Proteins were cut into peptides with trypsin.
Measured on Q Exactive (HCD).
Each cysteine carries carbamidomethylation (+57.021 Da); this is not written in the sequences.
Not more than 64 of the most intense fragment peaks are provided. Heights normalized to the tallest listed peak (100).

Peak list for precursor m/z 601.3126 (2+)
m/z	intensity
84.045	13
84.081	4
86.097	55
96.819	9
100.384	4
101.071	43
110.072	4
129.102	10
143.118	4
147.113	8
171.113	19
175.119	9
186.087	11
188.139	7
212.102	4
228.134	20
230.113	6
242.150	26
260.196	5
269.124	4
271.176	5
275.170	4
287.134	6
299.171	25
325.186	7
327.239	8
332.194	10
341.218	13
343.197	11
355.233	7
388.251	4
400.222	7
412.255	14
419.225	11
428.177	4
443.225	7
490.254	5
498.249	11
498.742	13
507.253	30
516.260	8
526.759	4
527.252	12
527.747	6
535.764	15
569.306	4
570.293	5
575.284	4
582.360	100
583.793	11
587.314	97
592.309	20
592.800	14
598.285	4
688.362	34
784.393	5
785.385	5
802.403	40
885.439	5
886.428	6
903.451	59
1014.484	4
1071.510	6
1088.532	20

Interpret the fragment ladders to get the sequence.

The 2+ precursor at m/z 601.3126 corresponds to a neutral mass of 1200.611 Da.

y series | from C-terminus | start H2O + H+ (19.018):
y1 147.113: +128.095 = K
y 275.170: +128.057 = tentatively Q, or A + G, order unknown
y 332.194: +57.024 = G
y 419.225: +87.031 = S
y 587.314: +168.089 = tentatively A + P, order unknown
y 688.362: +101.048 = T
y 802.403: +114.041 = N
y 903.451: +101.048 = T
y 1088.532: +185.081 = tentatively A + N, or G + Q, order unknown
Between the last y ion and the whole peptide (MH+): 113.09 = L/I

Start at 1.007 (a proton) and follow the b series from the N-terminus:
b2 171.113: +170.106 = tentatively A + V, or G + L/I, order unknown
b3 299.171: +128.058 = Q
b4 400.222: +101.051 = T

Across the two ladders, b 171.113 to the complement of y 1088.532: 57.02 = G

Putting the steps together: LGQTNT(168.089 Da)SG(128.057 Da)K. This is not a full sequence. Mass does not tell L from I, so L stands for either.

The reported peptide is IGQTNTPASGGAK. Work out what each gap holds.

The gap of 168.089 is PA, calculated 168.090.
The gap of 128.057 is GA, calculated 128.059.
Its calculated mass is 1200.610 Da, and the precursor gives 1200.611.

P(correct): 0.99
Fragment ions: 147.113 (y1) | 275.170 (y3) | 332.194 (y4) | 419.225 (y5) | 587.314 (y7) | 688.362 (y8) | 802.403 (y9) | 903.451 (y10) | 516.260 (y11++) | 1088.532 (y12) | 171.113 (b2) | 299.171 (b3) | 400.222 (b4) | 129.102 (y1-H2O) | 569.306 (y7-H2O) | 570.293 (y7-NH3) | 784.393 (y9-H2O) | 785.385 (y9-NH3) | 885.439 (y10-H2O) | 886.428 (y10-NH3) | 443.225 (y10-H2O++) | 1014.484 (y11-NH3) | 507.253 (y11-H2O++) | 1071.510 (y12-NH3) | 535.764 (y12-H2O++) | 598.285 (b6-NH3) | 143.118 (a2) | 271.176 (a3) | 592.309 (precursor-H2O++) | 592.800 (precursor-NH3++) | 186.087 (int GQ) | 212.102 (int QT-H2O) | 230.113 (int QT) | 269.124 (int GQT-H2O) | 287.134 (int GQT) | 84.045 (imm Q-NH3) | 84.081 (imm K-NH3) | 86.097 (imm L/I) | 101.071 (imm Q)